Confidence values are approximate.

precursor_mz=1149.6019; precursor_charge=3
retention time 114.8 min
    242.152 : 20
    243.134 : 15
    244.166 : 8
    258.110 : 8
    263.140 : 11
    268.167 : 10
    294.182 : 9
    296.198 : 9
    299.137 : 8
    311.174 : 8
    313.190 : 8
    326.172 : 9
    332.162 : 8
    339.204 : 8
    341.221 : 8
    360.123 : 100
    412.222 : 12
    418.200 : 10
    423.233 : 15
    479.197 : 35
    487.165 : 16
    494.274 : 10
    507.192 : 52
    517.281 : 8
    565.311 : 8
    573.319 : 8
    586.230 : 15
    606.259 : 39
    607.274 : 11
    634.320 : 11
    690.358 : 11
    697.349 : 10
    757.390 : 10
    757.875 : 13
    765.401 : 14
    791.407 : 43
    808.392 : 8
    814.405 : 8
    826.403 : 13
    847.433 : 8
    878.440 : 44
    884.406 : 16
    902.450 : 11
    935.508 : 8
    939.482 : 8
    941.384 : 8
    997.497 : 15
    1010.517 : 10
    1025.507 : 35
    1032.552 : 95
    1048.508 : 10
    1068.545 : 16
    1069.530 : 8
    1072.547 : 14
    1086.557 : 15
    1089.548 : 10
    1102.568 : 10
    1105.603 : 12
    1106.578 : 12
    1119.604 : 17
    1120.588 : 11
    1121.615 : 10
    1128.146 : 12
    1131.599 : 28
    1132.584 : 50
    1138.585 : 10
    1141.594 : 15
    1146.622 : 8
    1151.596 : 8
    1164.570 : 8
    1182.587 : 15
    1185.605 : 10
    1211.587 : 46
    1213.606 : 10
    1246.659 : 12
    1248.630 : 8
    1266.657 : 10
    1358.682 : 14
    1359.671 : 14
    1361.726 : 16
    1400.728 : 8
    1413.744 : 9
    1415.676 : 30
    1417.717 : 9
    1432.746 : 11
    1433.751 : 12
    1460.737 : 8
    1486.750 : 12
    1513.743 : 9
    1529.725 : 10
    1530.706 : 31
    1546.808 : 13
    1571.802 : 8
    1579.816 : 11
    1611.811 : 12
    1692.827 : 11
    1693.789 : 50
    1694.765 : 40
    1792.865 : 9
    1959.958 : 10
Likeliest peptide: FVPGAGATEIELAQQLLEFADTLPGLEQYAVR (probable, 90%)
Chemical formula: C157H244N38O49; Mass error: +2.0 ppm; Protein: T-complex protein 1 subunit theta (791084, A1YM11); Neutral mass: 3445.784 Da
Annotation: 1032.552 = y9, 1131.599 = y20²⁺, 1361.726 = y12, 765.401 = y6, 1072.547 = b11, 1246.659 = y11, 1433.751 = y13 13C, 1579.816 = y14, 902.450 = y16-H2O²⁺, 1432.746 = y13, 1185.605 = b12, 935.508 = y8, 573.319 = y10²⁺

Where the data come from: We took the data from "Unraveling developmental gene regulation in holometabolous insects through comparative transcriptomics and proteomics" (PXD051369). Sample origin: Bombyx mori. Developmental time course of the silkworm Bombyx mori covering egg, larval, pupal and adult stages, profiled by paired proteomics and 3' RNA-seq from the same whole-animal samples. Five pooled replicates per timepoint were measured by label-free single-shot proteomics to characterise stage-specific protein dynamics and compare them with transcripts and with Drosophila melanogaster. Experimental condition: material: whole animal; time: pupa, day 3 post-pupation; stage: pupa. For digestion, trypsin was used. The mass spectrometer used was Orbitrap Exploris 480, with HCD as the fragmentation method.